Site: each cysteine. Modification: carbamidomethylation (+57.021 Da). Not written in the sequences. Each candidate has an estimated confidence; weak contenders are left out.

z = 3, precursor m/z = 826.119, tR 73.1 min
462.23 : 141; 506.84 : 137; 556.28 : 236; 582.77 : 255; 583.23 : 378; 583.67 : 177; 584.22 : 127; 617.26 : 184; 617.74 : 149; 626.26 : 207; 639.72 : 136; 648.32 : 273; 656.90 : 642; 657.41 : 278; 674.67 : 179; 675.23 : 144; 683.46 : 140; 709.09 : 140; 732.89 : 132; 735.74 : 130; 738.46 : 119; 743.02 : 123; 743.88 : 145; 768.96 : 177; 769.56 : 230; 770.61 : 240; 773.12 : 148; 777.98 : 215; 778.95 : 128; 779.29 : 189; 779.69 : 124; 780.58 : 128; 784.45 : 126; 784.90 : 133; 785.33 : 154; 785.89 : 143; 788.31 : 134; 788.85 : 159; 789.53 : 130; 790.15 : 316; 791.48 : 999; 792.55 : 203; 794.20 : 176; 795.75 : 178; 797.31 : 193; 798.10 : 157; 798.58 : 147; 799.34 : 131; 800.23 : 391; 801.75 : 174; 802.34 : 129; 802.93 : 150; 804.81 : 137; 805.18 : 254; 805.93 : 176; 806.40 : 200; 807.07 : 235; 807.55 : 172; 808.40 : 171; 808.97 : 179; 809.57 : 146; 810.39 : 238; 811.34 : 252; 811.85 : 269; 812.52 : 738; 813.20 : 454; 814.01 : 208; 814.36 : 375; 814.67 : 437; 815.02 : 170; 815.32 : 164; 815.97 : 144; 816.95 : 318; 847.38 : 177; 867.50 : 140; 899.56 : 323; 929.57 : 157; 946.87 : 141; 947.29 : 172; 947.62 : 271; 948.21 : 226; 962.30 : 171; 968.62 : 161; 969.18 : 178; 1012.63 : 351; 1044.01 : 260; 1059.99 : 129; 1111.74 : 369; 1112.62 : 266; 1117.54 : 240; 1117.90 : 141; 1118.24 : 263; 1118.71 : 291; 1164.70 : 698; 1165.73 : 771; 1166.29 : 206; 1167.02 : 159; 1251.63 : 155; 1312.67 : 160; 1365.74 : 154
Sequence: KIVQSLTEIVNSPEAEIYAMLK
ID confidence: 99%
Not ruled out: none
Formula: C111H186N26O35S | Calculated monoisotopic mass: 2475.3295 Da | Intensity explained: 23% | Bond coverage: 11 of 21
Peaks accounted for: 462.23: y4; 556.28: b5 or b10++; 656.90: b12++; 683.46: y12++; 732.89: y13++; 738.46: y6; 770.61: b7; 867.50: y7; 899.56: b8; 1012.63: b9; 1111.74: b10; 1112.62: b10 13C; 1118.24: y20++; 1164.70: y10; 1165.73: b21++; 1251.63: y11; 1312.67: b12; 1365.74: y12

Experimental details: Organism(s): Arabidopsis thaliana. Experimental condition: strain: Col-0; material: seedlings; time: 12 days growth; extract: Strep-Tactin affinity purification of TST-AGO1 complexes. Protein cleavage by trypsin. For these measurements the instrument was Orbitrap Fusion and fragmentation was done by CID. Low-resolution MS/MS; allow 0.5 m/z on fragment masses.